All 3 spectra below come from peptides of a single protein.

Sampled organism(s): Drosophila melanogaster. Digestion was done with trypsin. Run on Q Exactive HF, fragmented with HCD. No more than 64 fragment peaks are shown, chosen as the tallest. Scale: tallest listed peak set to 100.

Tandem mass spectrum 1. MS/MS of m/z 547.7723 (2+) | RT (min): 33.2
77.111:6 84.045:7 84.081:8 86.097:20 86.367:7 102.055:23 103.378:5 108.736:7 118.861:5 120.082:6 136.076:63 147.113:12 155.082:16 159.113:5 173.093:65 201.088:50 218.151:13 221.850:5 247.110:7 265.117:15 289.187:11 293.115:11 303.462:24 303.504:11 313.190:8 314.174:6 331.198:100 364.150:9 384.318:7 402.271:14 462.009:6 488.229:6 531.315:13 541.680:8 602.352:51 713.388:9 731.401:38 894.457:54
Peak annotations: y1+ +K (147.113), y2+ +A (218.151), y3+ +A (289.187), y4+ +L (402.271), y5+ +E (531.315), y6+ +A (602.352), y7+ +E (731.401), y8+ +Y (894.457), b2+ +AE (201.088), b3+ +Y (364.150), y7-H2O+ (713.388), a2+ (173.093), internal EY-CO (265.117), internal EY (293.115), internal AEL (314.174), imm. E-H2O (84.045), imm. K-NH3 (84.081), imm. L/I (86.097), imm. E (102.055), imm. Y (136.076)
Top candidate: AEYEAELAAK
Estimated confidence: 99%
Could also be: none in contention

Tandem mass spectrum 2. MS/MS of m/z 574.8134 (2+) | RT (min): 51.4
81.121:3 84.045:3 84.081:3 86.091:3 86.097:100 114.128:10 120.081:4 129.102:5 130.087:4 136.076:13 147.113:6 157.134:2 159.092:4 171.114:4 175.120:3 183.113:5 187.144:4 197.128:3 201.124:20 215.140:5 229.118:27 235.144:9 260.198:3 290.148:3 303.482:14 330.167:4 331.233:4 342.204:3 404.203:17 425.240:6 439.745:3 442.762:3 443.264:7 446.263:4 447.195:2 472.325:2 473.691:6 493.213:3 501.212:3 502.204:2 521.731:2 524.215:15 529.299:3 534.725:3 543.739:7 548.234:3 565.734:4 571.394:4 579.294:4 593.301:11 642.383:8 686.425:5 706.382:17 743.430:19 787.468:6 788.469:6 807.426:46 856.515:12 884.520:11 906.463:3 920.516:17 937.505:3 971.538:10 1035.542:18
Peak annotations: y1+ +K (147.113), y2+ +L (260.198), y3+ +A (331.233), y4+ +D (446.263), y5+ +M[Oxidation] (593.301), y6+ +I (706.382), y7+ +T (807.426), y8+ +I (920.516), y9+ +D (1035.542), b2+ +ID (229.118), b3+ +I (342.204), y1-H2O+ (129.102), y1-NH3+ (130.087), y5-CH4SO+ (529.299), y6-CH4SO+ (642.383), y7-CH4SO+ (743.430), y8-CH4SO+ (856.515), y9-CH4SO+ (971.538), b4-H2O+ (425.240), a2+ (201.124), internal IT-CO (187.144), internal IT-H2O (197.128), internal IT (215.140), internal DIT (330.167), internal IM[Oxidation]DA (447.195), imm. K-NH3 (84.081), imm. L/I (86.097)
Top candidate: IDITIM[Oxidation]DALK
Estimated confidence: 99%
Could also be: none in contention
Further peaks fit a co-eluting peptide: VYPTDVLAIR, 2+, precursor 573.83. Ions: y1+ (175.120), y4+ (472.325), y5+ (571.394), y6+ (686.425), y7+ (787.468), y8+ (884.520)

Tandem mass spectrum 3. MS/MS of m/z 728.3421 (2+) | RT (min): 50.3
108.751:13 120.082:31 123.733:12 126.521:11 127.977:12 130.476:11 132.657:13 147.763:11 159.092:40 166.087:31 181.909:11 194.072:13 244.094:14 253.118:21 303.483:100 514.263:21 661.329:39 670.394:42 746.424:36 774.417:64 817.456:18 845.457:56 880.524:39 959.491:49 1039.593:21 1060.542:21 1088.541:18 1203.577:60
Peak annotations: y1+ +F (166.087), y2+ +S (253.118), b4+ (514.263), b5+ +F (661.329), b6+ +I (774.417), b7+ +A (845.457), b8+ +N (959.491), b9+ +E (1088.541), b10+ +D (1203.577), a6+ (746.424), a7+ (817.456), a9+ (1060.542), internal NE (244.094), imm. F (120.082)
Top candidate: IRDEFIANEDSF
Estimated confidence: 99%
Could also be: none in contention

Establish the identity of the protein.
threonine--tRNA ligase (ThrRS, Q8MRL7).

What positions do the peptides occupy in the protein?
AEYEAELAAK (95-104), IDITIMDALK (570-579), IRDEFIANEDSF (736-747).

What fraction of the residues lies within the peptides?
32 of 747 amino acid residues (4%).